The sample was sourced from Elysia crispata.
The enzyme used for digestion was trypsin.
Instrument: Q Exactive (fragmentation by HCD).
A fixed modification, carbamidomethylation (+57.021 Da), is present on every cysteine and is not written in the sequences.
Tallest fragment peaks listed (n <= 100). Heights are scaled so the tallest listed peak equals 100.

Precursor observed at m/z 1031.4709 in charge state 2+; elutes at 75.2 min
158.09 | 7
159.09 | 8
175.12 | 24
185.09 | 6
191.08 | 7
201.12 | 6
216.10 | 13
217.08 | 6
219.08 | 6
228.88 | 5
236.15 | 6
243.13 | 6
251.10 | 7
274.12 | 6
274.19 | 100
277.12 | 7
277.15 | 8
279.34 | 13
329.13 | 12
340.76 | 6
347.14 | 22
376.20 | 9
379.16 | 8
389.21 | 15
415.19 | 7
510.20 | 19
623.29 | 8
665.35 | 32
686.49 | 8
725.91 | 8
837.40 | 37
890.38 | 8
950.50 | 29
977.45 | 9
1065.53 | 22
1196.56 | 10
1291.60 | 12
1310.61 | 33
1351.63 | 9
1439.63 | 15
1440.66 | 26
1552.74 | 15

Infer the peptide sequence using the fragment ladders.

With m/z 1031.4709 and charge 2+, the precursor has a neutral mass of 2060.927 Da.

y ions: C-terminus first, starting mass water plus a proton (19.018):
y1 175.12: +156.10 = R
y2 274.19: +99.07 = V
y3 389.21: +115.02 = D
y5 665.35: +276.14 = a gap that could be L/I + Y
y7 837.40: +172.05 = a gap that could be D + G
y8 950.50: +113.10 = L/I
y9 1065.53: +115.03 = D
y10 1196.56: +131.03 = M
y11 1310.61: +114.05 = N
y12 1439.63: +129.02 = E
What remains between the final y ion and the whole peptide (MH+)? 622.30 = a gap, not read here

Starting from a proton (1.007), the b series reads from the N-terminus:
b2 219.08: +218.07 = a gap that could be A + M(+15.99), or M + S
b3 347.14: +128.06 = Q
b4 510.20: +163.06 = Y
b5 623.29: +113.09 = L/I

Result: [218.07]QYLENMDL[172.05][276.14]DVR, incomplete where a mass is shown. L stands for leucine or isoleucine, which have the same mass.

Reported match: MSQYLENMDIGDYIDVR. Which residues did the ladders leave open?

218.07 = MS (calculated 218.073)
172.05 = GD (calculated 172.048)
276.14 = YI (calculated 276.147)
Whole peptide: calculated 2060.918 Da, measured 2060.927.

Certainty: 0.99
Assigned peaks:
158.09	y1-NH3
175.12	y1
191.08	a2
216.10	internal SQ
219.08	b2
243.13	internal LE
274.19	y2
277.15	internal YL
329.13	b3-H2O
347.14	b3
379.16	internal SQY
389.21	y3
510.20	b4
623.29	b5
665.35	y5
837.40	y7
950.50	y8
1065.53	y9
1196.56	y10
1310.61	y11
1439.63	y12
1552.74	y13